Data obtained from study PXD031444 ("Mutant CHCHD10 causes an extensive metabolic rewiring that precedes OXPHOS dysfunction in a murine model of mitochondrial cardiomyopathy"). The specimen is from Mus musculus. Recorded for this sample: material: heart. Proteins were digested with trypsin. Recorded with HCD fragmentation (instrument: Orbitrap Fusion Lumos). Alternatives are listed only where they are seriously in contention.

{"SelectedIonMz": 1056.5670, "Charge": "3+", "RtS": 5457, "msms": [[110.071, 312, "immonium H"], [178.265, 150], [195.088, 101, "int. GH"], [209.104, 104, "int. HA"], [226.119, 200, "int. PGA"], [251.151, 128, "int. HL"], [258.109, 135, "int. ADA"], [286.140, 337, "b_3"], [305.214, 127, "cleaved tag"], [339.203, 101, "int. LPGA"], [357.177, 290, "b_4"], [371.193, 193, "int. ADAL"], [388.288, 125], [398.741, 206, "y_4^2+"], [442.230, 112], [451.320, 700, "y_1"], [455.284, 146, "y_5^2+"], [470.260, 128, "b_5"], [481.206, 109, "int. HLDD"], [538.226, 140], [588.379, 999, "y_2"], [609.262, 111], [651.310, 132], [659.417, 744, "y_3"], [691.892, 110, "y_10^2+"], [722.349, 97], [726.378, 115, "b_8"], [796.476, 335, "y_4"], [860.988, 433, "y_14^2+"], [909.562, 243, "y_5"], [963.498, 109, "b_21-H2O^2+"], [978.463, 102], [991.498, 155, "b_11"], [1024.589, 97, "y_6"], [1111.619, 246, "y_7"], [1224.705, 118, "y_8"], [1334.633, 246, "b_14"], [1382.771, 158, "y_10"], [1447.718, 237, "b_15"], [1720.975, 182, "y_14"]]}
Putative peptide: VADALANAAGHLDDLPGALSALSDLHAHK(+304.21) [99%]
Modifications: a TMTpro tag on K29
Calculated monoisotopic mass: 3166.6696 Da
Explained intensity: 89%
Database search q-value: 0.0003